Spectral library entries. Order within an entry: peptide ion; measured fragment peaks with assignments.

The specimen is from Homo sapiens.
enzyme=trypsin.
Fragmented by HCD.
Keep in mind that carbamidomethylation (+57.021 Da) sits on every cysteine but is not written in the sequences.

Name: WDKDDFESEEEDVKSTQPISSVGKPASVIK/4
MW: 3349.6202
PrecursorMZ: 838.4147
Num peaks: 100
244.13 6 int. DK
260.20 14 y2
280.17 6 int. PIS-18
285.09 11
298.18 10 int. PIS
302.11 9 b2
337.19 5
355.20 7 int. PASV
400.25 6 y8^2
413.18 9 b3-17
445.24 8 int. KSTQ
449.79 7 y9^2
468.28 5 int. PASVI
493.30 10 y10^2
536.82 19 y11^2
540.31 8
545.23 10 b4
576.34 9 y17^3
609.36 20 y18^3
614.39 75 y6
641.25 8 b10^2
641.89 36 y13^2
643.23 6 b5-17
647.70 5 y19^3
653.40 6
659.33 5
660.26 13 b5
684.29 6
690.29 5 b17^3
690.72 6 y20^3
705.77 5 b11^2
742.48 12 y7
756.44 8 y15^2
759.13 5
763.13 27 y28^4
763.28 13 b12^2
763.38 37 y28^4+i
788.38 5
791.89 12 y29^4
792.14 15 y29^4+i
792.39 13 y29^4+2i
799.50 92 y8
799.96 33 y16^2
805.76 9 y23^3
807.33 10 b6
813.44 7
827.16 7
827.41 15
827.66 11
829.66 6
829.91 8
833.91 20 precursor-18^4
834.16 52 precursor-17^4
834.41 59 precursor-17^4+i
848.77 7 y24^3
864.00 28 y17^2
876.86 5 b14^2
884.38 6
897.79 11 y25^3
898.57 20 y9
913.54 9 y18^2
917.42 5
919.35 6 b7-17
920.38 6 b15^2
926.53 7
936.14 12 y26^3
936.37 21 b7
961.90 8 b16-18^2
970.91 10 b16^2
971.05 10 y19^2
974.48 22 y27^3
979.42 9
985.60 29 y10
1017.18 19 y28^3
1017.41 5
1023.40 8 b8
1023.58 6
1025.92 16 b17-18^2
1031.48 7
1034.93 93 b17^2
1035.57 7 y20^2
1055.52 10 y29^3
1059.85 6
1068.85 5 b29^3
1072.63 100 y11
1100.09 7 y21^2
1140.00 10 b19^2
1152.45 13 b9
1185.72 6 y12
1208.13 8 y23^2
1218.03 9 b21-18^2
1224.45 5
1227.03 8 b21^2
1276.57 6 b22^2
1281.49 9 b10
1282.77 24 y13
1305.08 5 b23^2
1410.53 8 b11
1525.56 23 b12
1624.63 19 b13
P(correct): 0.99

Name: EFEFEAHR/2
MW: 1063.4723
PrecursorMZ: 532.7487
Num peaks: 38
110.07 2 H immonium
120.08 12 F immonium
133.09 3
143.12 2
171.11 2
175.12 14 y1
201.12 2
231.11 18
239.10 4
249.13 30 a2
259.11 14 b2-18
277.12 17 b2
306.99 2
312.18 11 y2
330.17 7 y5^2
360.16 2
383.22 22 y3
385.69 8 y6-18^2
388.15 13 b3-18
394.69 6 y6^2
406.16 5 b3
427.74 2
459.28 6
468.23 6 y7^2
472.29 2
498.30 4
512.26 25 y4
514.74 8
516.30 2
523.74 100 precursor-18^2
535.22 3 b4-18
604.33 2
659.33 36 y5
770.37 3 y6-18
771.36 2
788.37 31 y6
890.38 2 b7
892.49 2
P(correct): 0.99